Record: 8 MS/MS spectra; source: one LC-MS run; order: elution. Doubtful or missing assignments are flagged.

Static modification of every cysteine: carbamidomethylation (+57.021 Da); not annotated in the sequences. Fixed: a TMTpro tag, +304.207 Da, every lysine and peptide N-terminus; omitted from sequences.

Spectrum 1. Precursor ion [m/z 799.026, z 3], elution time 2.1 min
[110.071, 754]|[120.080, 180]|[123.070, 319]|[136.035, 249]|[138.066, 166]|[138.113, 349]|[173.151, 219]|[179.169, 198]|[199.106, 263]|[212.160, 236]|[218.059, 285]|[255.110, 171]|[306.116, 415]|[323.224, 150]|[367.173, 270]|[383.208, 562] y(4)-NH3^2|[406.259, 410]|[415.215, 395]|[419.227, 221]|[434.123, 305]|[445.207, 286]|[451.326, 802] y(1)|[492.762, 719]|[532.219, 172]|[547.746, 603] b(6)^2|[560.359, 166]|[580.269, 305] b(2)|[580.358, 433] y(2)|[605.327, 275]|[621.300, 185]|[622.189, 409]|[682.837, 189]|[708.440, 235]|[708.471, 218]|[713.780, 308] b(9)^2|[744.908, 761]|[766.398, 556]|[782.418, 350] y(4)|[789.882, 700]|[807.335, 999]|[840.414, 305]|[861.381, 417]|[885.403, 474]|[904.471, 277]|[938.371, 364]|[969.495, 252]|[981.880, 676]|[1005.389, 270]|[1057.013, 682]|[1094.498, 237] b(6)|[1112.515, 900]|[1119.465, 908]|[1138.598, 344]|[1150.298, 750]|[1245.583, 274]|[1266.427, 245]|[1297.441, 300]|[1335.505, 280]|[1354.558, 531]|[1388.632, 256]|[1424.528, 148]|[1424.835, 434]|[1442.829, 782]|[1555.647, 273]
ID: CDRENDCGDWSDEK with an M+1 precursor
Confidence: 80%
Other contenders: something else 20%

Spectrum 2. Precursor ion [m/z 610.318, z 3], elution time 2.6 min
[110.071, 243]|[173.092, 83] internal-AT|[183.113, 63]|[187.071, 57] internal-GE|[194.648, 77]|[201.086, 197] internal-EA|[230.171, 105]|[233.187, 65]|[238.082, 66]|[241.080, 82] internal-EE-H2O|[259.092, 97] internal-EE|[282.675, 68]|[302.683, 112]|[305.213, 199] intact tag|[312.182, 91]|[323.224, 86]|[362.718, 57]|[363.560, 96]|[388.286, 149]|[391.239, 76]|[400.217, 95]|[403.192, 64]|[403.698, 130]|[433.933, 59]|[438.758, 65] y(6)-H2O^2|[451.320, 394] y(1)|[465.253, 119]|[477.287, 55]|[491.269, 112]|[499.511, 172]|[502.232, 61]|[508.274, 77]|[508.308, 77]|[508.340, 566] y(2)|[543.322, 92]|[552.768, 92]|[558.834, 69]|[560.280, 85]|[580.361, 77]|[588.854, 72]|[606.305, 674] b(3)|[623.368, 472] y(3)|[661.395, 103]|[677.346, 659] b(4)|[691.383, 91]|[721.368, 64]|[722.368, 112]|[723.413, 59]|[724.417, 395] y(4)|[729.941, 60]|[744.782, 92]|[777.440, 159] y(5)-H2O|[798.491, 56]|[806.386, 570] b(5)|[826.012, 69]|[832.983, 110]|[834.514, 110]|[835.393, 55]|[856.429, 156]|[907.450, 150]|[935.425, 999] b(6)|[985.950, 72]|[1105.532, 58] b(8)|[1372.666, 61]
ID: DGEAEEVATN[+0.9840]GK
Confidence: 90%

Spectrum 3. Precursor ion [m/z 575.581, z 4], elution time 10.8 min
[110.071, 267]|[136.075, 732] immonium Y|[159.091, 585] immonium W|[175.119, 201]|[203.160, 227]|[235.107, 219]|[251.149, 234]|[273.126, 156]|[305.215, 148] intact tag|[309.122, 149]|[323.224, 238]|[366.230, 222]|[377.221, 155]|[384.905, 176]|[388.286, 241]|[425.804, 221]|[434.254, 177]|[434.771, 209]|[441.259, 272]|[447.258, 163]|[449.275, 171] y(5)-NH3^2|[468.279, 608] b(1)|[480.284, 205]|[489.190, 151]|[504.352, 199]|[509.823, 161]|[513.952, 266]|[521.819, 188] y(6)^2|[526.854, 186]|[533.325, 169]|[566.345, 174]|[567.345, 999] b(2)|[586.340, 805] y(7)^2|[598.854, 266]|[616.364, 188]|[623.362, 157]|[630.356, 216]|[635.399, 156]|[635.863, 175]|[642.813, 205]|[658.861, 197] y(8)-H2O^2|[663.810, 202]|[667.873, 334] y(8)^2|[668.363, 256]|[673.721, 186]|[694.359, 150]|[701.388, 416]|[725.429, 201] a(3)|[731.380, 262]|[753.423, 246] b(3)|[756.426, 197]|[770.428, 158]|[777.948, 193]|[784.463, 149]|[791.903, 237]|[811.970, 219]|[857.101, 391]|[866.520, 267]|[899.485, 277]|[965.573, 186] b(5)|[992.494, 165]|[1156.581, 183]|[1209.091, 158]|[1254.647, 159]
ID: YVWLVYEQD[-18.0106]RPLK
Confidence: 75%
Other contenders: YVWLVYE[-18.0106]QDRPLK 10%; something else 15%

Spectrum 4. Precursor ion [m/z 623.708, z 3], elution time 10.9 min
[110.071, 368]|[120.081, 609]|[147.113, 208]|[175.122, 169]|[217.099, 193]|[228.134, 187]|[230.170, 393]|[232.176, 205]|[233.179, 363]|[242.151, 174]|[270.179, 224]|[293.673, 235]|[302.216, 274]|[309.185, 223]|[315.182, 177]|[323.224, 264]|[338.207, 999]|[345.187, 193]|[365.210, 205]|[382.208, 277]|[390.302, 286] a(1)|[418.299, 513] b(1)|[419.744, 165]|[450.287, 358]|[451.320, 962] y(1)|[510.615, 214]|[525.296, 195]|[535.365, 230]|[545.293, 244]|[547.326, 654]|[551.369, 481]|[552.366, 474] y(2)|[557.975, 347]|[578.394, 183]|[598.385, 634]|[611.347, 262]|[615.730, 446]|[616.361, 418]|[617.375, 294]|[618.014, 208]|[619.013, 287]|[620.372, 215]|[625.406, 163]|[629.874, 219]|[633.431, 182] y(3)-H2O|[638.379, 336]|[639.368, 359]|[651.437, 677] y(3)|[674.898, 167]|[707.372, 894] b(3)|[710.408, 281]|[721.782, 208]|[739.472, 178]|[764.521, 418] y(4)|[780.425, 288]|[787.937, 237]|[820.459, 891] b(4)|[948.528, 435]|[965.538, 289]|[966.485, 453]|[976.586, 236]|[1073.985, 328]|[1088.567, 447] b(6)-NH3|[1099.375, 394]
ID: LECLQ[+0.9840]RIVTK
Confidence: 90%

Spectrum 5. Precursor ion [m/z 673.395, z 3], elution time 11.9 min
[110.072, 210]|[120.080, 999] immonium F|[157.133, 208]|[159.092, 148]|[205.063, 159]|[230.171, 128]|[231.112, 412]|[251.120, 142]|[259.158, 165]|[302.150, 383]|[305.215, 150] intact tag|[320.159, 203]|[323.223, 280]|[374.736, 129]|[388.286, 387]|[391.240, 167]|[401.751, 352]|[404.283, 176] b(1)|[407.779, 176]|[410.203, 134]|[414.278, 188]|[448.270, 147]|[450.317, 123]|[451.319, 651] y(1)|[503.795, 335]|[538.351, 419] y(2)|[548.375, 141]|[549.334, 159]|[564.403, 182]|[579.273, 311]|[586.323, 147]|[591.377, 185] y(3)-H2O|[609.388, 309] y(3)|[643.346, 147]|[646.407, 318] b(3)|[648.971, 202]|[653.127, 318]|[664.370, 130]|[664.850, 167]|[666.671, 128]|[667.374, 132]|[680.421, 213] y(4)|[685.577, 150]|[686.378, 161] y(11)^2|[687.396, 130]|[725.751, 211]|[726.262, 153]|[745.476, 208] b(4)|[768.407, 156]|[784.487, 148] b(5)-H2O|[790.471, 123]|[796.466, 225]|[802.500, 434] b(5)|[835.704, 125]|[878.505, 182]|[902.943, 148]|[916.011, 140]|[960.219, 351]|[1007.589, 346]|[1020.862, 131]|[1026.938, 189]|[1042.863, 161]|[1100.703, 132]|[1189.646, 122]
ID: VLEVGFGM[+15.9949]AIAASK with an M+1 precursor
Confidence: 99%

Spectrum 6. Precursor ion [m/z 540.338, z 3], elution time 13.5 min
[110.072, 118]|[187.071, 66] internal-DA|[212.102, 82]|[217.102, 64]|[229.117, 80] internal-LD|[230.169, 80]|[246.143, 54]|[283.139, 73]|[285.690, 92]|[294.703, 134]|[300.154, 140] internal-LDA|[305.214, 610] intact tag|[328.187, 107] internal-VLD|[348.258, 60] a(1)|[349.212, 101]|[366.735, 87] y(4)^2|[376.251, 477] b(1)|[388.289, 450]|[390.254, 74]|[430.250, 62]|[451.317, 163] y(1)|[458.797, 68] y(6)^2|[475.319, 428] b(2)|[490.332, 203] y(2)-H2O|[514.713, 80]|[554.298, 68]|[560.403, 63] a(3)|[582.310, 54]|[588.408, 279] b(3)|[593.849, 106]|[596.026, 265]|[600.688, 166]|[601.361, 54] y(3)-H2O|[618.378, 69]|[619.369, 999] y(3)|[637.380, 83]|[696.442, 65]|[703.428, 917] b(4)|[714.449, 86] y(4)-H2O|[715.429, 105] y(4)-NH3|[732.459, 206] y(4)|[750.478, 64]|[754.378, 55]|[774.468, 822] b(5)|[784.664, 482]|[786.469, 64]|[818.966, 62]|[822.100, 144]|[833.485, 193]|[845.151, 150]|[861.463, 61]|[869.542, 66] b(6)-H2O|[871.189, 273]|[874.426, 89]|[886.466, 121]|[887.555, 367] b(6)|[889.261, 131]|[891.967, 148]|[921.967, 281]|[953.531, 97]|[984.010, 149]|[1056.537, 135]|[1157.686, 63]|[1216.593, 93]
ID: AVLDALLE[-18.0106]GK
Confidence: 65%
Other contenders: something else 35%

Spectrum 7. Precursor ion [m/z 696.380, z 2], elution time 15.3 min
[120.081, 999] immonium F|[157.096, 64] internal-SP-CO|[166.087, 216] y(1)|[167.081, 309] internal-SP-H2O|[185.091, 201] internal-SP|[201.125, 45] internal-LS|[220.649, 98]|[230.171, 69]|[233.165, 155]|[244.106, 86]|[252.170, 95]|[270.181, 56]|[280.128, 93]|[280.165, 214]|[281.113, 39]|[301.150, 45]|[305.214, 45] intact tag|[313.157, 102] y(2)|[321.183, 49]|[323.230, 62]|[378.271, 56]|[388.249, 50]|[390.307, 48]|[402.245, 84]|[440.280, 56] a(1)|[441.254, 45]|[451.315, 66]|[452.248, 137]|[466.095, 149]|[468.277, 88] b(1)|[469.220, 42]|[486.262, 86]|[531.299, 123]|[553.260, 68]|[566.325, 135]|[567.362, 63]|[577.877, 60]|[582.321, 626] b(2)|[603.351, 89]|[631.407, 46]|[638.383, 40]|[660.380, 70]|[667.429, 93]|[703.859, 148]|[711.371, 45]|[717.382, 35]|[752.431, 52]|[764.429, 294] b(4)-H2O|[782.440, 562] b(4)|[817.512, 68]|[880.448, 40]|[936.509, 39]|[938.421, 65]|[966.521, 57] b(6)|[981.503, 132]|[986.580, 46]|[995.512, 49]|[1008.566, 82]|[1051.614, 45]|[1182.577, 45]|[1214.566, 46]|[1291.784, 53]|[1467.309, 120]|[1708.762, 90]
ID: YNLSPSIFF
Confidence: 99%

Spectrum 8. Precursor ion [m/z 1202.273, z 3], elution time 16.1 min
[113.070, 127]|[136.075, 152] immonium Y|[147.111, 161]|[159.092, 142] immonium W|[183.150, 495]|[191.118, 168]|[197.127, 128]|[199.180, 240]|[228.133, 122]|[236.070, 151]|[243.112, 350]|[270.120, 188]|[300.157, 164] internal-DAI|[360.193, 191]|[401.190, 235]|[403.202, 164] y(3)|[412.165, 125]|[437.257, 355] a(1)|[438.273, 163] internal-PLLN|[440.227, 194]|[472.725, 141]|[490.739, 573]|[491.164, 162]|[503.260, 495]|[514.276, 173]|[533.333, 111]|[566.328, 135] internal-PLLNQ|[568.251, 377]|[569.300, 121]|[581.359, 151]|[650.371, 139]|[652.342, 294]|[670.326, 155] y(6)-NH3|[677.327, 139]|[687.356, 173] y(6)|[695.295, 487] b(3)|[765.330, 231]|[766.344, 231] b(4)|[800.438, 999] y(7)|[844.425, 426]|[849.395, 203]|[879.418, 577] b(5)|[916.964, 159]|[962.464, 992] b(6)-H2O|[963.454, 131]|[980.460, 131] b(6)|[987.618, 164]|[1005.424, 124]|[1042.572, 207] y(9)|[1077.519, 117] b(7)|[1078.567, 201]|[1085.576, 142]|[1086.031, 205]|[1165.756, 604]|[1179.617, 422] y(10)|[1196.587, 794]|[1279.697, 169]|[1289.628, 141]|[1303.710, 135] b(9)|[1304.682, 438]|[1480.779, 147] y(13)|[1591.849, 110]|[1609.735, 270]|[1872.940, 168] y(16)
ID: CDDAITPLLNQWTYQAMVHELLGINNNR with an M+1 precursor
Confidence: 90%

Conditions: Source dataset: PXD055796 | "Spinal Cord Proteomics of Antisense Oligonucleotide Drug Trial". Sample species: Homo sapiens. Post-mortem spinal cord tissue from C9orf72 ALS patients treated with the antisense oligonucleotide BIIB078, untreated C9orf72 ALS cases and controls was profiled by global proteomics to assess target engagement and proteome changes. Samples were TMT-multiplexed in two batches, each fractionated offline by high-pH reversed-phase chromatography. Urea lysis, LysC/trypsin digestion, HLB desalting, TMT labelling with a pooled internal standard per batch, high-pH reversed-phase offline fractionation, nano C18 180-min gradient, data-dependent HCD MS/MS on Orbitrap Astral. The proteins were cleaved with trypsin. Spectra from Orbitrap Astral, fragmentation method HCD.